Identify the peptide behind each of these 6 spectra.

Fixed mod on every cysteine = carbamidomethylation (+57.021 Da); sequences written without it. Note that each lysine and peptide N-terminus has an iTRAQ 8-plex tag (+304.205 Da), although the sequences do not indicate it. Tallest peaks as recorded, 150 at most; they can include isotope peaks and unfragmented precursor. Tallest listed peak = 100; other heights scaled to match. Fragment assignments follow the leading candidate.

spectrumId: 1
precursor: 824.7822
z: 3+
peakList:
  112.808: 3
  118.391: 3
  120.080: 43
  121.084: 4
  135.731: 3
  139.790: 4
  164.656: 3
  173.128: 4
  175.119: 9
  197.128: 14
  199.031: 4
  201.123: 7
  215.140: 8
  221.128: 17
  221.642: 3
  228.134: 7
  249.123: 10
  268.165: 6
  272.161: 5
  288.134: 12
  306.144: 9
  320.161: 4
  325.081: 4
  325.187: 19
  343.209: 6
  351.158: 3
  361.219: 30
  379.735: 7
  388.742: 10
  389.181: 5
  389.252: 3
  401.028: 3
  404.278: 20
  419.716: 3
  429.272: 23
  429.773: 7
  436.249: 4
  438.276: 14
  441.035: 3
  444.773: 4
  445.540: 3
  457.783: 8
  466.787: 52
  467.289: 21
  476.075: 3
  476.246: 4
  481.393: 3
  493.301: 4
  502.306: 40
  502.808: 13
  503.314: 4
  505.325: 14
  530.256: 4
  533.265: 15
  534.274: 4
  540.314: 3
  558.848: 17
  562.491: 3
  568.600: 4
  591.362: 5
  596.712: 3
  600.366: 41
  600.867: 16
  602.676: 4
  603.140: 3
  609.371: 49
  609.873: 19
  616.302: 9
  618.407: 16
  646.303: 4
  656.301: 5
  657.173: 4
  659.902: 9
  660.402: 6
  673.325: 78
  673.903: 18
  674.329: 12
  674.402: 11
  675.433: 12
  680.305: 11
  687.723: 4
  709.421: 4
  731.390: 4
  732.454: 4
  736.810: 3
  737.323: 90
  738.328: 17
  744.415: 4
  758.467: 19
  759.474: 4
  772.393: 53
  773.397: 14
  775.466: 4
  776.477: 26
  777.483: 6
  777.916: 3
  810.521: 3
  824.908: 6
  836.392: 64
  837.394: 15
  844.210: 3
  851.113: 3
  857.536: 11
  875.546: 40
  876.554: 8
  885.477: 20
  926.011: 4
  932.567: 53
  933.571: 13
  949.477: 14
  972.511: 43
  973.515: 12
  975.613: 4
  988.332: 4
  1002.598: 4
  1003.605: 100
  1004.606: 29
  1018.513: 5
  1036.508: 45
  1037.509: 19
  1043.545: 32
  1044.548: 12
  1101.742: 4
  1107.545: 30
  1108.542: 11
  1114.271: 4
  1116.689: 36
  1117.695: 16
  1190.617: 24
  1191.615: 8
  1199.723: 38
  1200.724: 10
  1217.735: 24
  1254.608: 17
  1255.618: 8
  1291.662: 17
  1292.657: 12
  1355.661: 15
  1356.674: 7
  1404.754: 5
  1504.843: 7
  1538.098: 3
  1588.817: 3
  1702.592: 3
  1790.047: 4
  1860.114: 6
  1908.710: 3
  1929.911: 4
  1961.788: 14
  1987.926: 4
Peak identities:
- y1 +R, 175.119
- y3 +SV, 361.219
- y4 +D, 476.246
- y5 +G, 533.265
- y6 +M(+15.99), 680.305
- y7 +G, 737.323
- y8 +V, 836.392
- y9 +L, 949.477
- y10 +S, 1036.508
- y11 +A, 1107.545
- y12 +F, 1254.608
- y13 +T, 1355.661
- b1 +V, 404.278
- b2 +T, 505.325
- b3 +I, 618.407
- b4 +G, 675.433
- b5 +T, 776.477
- b6 +V, 875.546
- b7 +G, 932.567
- b8 +A, 1003.605
- b9 +L, 1116.689
- b10 +T, 1217.735
- y3-18, 343.209
- y6-64, 616.302
- y7-64, 673.325
- y8-64, 772.393
- y9-64, 885.477
- y10-64, 972.511
- y11-64, 1043.545
- y12-64, 1190.617
- y13-64, 1291.662
- y14-64, 1404.754
- b5-18, 758.467
- b6-18, 857.536
- b10-18, 1199.723
- b13-18, 1504.843
- a8, 975.613
- int(TV-28), 173.128
- int(TI-18), 197.128
- int(TV), 201.123
- int(TI), 215.140
- int(TF-28), 221.128
- int(VGA), 228.134
- int(TF), 249.123
- int(TIG), 272.161
- int(FAS-18), 288.134
- int(FAS), 306.144
- int(TFA), 320.161
- y5+i, 534.274
- y7-64+i, 674.329
- y7+i, 738.328
- b5-18+i, 759.474
- y8-64+i, 773.397
- b5+i, 777.483
- y8+i, 837.394
- b6+i, 876.554
- b7+i, 933.571
- y10-64+i, 973.515
- b8+i, 1004.606
- y10+i, 1037.509
- y11-64+i, 1044.548
- y11+i, 1108.542
- b9+i, 1117.695
- y12-64+i, 1191.615
- b10-18+i, 1200.724
- y12+i, 1255.618
- y13-64+i, 1292.657
- y13+i, 1356.674
Candidate peptides:
  VTIGTVGALTFASLVGM(+15.99)GDSVR via the M+1 peak 99%

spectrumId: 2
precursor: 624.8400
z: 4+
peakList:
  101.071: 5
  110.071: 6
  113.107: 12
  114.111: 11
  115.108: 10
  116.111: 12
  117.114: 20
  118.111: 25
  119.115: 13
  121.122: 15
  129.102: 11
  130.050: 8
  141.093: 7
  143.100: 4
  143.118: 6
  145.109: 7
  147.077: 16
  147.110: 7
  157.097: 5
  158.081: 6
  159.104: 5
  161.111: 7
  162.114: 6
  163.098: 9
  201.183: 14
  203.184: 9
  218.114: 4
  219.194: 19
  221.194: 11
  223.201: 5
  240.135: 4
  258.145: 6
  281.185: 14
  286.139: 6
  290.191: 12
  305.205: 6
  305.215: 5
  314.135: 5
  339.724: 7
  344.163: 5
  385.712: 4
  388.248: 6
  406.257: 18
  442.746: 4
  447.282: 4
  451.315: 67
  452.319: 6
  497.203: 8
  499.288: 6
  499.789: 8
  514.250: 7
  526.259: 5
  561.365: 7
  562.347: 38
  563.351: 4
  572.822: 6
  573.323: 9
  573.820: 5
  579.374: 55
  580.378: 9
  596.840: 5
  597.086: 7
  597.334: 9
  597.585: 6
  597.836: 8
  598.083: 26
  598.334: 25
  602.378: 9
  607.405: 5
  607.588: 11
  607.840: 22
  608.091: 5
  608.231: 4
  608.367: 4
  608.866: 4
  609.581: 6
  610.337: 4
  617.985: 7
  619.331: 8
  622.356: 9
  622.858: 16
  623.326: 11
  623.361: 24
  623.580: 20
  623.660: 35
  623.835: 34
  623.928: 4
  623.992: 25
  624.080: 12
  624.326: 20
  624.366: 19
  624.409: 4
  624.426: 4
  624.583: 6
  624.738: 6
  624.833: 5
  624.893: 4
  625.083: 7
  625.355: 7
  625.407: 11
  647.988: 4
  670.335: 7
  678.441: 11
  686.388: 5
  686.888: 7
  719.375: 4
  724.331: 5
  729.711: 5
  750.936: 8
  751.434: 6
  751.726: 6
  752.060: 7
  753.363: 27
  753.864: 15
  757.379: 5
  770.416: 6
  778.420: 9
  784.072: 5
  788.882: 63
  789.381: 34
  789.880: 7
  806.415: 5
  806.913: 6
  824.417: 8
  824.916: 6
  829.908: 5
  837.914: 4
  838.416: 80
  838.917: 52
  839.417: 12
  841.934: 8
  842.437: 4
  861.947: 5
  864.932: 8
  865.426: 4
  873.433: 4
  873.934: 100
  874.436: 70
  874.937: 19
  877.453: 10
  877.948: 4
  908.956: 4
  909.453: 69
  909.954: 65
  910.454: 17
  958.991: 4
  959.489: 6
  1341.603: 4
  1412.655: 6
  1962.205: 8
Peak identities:
- y1 +K, 451.315
- y2 +Q, 579.374
- y2^2, 290.191
- y3 +V, 678.441
- y3^2, 339.724
- b1 +T, 406.257
- b3 +PV, 602.378
- b11^2, 753.363
- b12^2 +A, 788.882
- b13^2 +V, 838.416
- b14^2 +A, 873.934
- b15^2 +A, 909.453
- b16^2 +V, 958.991
- y2-18, 561.365
- y2-17, 562.347
- b13-17^2, 829.908
- b14-18^2, 864.932
- p^4, 624.583
- imm Q, 101.071
- imm H, 110.071
- cleaved tag, 305.215
- reporter, 113.107
- reporter, 114.111
- reporter, 115.108
- reporter, 116.111
- reporter, 117.114
- reporter, 118.111
- reporter, 119.115
- reporter, 121.122
- y1+i, 452.319
- y2-17+i, 563.351
- y2+i, 580.378
- p^4+i, 624.833
- p^4+2i, 625.083
- b11^2+i, 753.864
- b12^2+i, 789.381
- b12^2+2i, 789.880
- b13^2+i, 838.917
- b13^2+2i, 839.417
- b14-18^2+i, 865.426
- b14^2+i, 874.436
- b14^2+2i, 874.937
- b15^2+i, 909.954
- b15^2+2i, 910.454
- b16^2+i, 959.489
Candidate peptides:
  TPVSTQSM(+15.99)SHEAVAAVQK via the M+1 peak 95%

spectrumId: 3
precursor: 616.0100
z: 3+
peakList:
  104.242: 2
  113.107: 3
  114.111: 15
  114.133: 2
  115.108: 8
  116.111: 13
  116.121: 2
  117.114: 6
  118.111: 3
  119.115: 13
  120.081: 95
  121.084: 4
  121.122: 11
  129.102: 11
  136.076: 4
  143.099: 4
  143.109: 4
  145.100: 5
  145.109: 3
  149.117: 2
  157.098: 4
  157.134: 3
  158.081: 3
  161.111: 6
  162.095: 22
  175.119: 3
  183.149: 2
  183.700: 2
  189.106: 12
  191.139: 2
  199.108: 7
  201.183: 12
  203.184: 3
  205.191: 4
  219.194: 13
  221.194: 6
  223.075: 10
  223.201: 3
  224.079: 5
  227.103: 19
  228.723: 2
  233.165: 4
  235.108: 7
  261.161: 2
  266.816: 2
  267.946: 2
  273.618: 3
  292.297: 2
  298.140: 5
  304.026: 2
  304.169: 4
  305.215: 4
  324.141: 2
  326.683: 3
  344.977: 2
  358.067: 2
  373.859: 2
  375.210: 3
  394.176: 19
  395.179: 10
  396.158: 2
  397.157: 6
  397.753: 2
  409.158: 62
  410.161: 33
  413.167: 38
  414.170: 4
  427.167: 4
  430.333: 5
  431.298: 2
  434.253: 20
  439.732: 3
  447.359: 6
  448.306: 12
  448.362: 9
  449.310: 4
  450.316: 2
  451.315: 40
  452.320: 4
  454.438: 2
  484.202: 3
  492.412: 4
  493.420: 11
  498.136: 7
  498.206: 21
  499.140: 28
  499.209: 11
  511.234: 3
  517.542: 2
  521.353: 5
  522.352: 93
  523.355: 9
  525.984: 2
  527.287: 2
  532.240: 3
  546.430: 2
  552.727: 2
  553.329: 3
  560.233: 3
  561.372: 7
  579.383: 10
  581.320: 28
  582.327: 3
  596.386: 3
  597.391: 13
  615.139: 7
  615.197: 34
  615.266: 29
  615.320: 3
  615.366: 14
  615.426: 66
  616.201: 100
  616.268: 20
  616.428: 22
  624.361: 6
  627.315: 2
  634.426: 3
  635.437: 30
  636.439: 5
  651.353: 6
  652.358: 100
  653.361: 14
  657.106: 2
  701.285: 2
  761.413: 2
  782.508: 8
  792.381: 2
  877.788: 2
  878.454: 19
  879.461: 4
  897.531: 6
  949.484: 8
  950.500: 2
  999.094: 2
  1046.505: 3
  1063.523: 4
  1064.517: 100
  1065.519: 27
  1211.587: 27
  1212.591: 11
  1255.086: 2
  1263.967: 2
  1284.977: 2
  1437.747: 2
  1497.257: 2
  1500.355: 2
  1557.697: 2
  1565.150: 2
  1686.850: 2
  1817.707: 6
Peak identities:
- y1 +K, 451.315
- y2 +A, 522.352
- y3 +L, 635.437
- y4 +F, 782.508
- y5 +D, 897.531
- b1 +E, 434.253
- b2 +F, 581.320
- b3 +A, 652.358
- b5 +PE, 878.454
- b6 +A, 949.484
- b7 +D, 1064.517
- b8 +F, 1211.587
- b7-18, 1046.505
- a2, 553.329
- a3, 624.361
- int(PE-28), 199.108
- int(PE), 227.103
- int(FL-28), 233.165
- int(FL), 261.161
- int(APE), 298.140
- int(PEAD), 413.167
- int(PEADF), 560.233
- cleaved tag, 305.215
- reporter, 113.107
- reporter, 114.111
- reporter, 115.108
- reporter, 116.111
- reporter, 116.121
- reporter, 117.114
- reporter, 118.111
- reporter, 119.115
- reporter, 121.122
- int(PEAD)+i, 414.170
- y1+i, 452.320
- y2+i, 523.355
- b2+i, 582.327
- y3+i, 636.439
- b3+i, 653.361
- b5+i, 879.461
- b6+i, 950.500
- b7+i, 1065.519
- b8+i, 1212.591
Candidate peptides:
  EFAPEADFLAK 99%

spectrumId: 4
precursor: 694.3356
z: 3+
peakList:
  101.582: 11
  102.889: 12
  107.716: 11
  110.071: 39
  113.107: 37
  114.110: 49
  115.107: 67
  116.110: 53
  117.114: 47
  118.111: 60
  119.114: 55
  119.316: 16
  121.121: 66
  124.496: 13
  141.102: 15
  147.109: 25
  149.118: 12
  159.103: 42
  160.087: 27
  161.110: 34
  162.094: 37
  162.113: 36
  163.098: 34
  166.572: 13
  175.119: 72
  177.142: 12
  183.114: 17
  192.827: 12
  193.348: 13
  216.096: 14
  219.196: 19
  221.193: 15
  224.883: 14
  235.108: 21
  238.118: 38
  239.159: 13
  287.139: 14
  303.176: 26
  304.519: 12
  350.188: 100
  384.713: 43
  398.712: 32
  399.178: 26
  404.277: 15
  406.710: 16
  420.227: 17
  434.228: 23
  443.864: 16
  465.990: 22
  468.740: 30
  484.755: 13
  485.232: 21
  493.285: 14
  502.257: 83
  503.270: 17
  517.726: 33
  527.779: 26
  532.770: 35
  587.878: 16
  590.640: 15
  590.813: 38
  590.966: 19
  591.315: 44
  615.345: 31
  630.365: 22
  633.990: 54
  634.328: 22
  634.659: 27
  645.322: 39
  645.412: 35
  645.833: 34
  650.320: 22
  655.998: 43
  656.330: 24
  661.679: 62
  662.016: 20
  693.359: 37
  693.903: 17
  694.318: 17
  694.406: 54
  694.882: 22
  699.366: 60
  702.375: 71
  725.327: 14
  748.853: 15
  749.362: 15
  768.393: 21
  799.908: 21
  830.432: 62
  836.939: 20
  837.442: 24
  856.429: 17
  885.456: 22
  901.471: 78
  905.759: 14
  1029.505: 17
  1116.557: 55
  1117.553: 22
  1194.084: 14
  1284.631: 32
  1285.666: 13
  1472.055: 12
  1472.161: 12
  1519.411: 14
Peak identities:
- y1 +R, 175.119
- y4 +PTE, 502.257
- y5 +L, 615.345
- y6 +S, 702.375
- y7 +Q, 830.432
- y8 +A, 901.471
- y9 +Q, 1029.505
- y10 +S, 1116.557
- y12 +PA, 1284.631
- b2 +TS, 493.285
- b4^2 +HS(+79.97), 399.178
- y2-17, 287.139
- y4-17, 485.232
- y7-18^2, 406.710
- b4-98, 699.366
- b4-98^2, 350.188
- b5-98^2, 398.712
- b6-98^2, 434.228
- b7-18^2, 517.726
- b11-17^2, 725.327
- p-98^3, 661.679
- int(SQ), 216.096
- imm H, 110.071
- reporter, 113.107
- reporter, 114.110
- reporter, 115.107
- reporter, 116.110
- reporter, 117.114
- reporter, 118.111
- reporter, 119.114
- reporter, 121.121
- p-98^3+i, 662.016
- y10+i, 1117.553
Candidate peptides:
  TSHS(+79.97)PASQAQSLPTER 95%

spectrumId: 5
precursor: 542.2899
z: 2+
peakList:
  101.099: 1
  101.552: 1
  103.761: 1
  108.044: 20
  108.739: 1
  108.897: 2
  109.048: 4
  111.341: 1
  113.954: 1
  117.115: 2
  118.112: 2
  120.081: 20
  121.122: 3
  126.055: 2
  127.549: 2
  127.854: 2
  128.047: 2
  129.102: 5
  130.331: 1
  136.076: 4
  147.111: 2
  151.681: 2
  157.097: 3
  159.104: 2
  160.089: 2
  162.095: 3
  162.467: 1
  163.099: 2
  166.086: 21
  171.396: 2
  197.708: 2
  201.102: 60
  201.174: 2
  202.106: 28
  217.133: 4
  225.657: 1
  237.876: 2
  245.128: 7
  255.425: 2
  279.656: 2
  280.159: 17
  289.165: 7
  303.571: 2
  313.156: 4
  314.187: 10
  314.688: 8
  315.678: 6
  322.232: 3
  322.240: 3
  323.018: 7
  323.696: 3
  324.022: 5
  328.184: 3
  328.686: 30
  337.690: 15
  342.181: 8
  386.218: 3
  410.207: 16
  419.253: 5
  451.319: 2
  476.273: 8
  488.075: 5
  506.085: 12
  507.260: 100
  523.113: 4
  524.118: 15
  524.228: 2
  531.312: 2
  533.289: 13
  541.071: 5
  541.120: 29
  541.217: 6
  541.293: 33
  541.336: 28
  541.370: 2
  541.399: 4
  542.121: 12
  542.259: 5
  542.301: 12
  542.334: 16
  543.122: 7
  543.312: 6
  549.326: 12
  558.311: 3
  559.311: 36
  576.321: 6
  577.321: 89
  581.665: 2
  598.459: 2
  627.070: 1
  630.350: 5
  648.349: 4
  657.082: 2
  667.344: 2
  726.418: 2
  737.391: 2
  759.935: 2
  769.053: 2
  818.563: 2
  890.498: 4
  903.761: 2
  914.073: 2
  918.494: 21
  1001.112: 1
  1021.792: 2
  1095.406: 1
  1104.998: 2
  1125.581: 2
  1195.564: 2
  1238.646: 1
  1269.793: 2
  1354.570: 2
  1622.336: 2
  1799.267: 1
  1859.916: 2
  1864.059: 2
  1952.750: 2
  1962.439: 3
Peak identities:
- y1 +F, 166.086
- y2 +F, 313.156
- y3 +P, 410.207
- y4 +P, 507.260
- b1 +N, 419.253
- b2 +G, 476.273
- b3 +T, 577.321
- b6 +PPF, 918.494
- b3-18, 559.311
- a3, 549.326
- a6, 890.498
- p-18^2, 533.289
- int(PF-28), 217.133
- int(PF), 245.128
- int(PPF), 342.181
- reporter, 117.115
- reporter, 118.112
- reporter, 121.122
Candidate peptides:
  NGTPPFF 99%

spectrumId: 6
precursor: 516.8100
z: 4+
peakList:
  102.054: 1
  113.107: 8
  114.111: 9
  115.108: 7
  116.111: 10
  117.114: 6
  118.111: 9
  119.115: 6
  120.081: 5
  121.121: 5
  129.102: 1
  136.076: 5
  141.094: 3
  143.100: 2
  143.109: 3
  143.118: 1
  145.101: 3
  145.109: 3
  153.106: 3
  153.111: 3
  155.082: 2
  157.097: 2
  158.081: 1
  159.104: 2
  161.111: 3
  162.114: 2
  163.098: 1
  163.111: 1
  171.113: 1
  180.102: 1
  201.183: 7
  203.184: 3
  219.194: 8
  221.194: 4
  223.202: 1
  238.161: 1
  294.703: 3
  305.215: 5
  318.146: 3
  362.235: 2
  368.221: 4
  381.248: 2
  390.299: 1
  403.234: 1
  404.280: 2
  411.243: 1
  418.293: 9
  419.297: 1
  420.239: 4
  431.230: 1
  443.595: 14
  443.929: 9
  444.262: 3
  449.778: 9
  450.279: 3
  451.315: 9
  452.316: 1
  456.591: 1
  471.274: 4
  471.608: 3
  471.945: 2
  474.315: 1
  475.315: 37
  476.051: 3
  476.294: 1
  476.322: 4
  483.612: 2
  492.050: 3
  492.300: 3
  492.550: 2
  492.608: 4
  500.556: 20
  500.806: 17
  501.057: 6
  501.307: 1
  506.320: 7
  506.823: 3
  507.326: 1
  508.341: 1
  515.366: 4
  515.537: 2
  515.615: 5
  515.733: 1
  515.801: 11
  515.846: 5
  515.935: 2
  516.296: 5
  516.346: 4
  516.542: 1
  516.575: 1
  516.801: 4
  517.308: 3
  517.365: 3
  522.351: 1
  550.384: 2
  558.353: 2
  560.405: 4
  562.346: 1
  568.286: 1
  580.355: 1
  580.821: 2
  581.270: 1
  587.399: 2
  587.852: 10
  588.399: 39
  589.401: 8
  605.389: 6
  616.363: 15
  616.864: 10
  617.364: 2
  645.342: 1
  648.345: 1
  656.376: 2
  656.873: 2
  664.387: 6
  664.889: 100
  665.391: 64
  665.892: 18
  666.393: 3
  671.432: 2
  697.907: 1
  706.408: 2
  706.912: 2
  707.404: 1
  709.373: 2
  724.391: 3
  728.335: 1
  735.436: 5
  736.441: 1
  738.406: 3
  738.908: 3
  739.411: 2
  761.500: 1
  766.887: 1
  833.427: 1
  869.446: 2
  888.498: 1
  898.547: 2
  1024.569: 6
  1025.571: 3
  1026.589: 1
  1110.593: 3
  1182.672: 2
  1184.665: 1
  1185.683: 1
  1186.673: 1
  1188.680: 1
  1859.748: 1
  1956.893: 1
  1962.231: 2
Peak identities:
- y1 +K, 451.315
- y2 +G, 508.341
- y3 +P, 605.389
- y4 +R, 761.500
- y4^2, 381.248
- y5 +H, 898.547
- y5^2, 449.778
- y6^2 +I, 506.320
- y7^2 +Y, 587.852
- y8^2 +G, 616.363
- y8^3, 411.243
- y9^2 +P, 664.889
- y9^3, 443.595
- y10^2 +M(+15.99), 738.406
- y10^3, 492.608
- b1 +I, 418.293
- b2 +G, 475.315
- b3 +I, 588.399
- b4 +M(+15.99), 735.436
- y9-17^2, 656.376
- y10-64^2, 706.408
- b4-64, 671.432
- a1, 390.299
- a3, 560.405
- p-64^4, 500.556
- int(GI-28), 143.118
- int(PG), 155.082
- int(GI), 171.113
- int(GIM(+15.99)), 318.146
- int(PGYI), 431.230
- int(PGYIH), 568.286
- int(PGYIHR), 724.391
- imm Y, 136.076
- cleaved tag, 305.215
- reporter, 113.107
- reporter, 114.111
- reporter, 115.108
- reporter, 116.111
- reporter, 117.114
- reporter, 118.111
- reporter, 119.115
- reporter, 121.121
- b1+i, 419.297
- y9^3+i, 443.929
- y9^3+2i, 444.262
- y5^2+i, 450.279
- y1+i, 452.316
- b2+i, 476.322
- p-64^4+i, 500.806
- p-64^4+2i, 501.057
- p-64^4+3i, 501.307
- y6^2+i, 506.823
- y6^2+2i, 507.326
- b3+i, 589.401
- y8^2+i, 616.864
- y8^2+2i, 617.364
- y9-17^2+i, 656.873
- y9^2+i, 665.391
- y9^2+2i, 665.892
- y9^2+3i, 666.393
- y10-64^2+i, 706.912
- y10-64^2+2i, 707.404
- b4+i, 736.441
- y10^2+i, 738.908
- y10^2+2i, 739.411
Candidate peptides:
  IGIM(+15.99)PGYIHRPGK via the M+1 peak 99%

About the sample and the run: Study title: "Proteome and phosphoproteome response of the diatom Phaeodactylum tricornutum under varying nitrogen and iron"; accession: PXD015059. The sample under study is from Phaeodactylum tricornutum. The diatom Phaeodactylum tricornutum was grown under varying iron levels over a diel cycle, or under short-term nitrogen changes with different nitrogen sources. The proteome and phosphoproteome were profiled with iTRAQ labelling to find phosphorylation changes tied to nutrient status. For these measurements the instrument was LTQ Orbitrap Velos.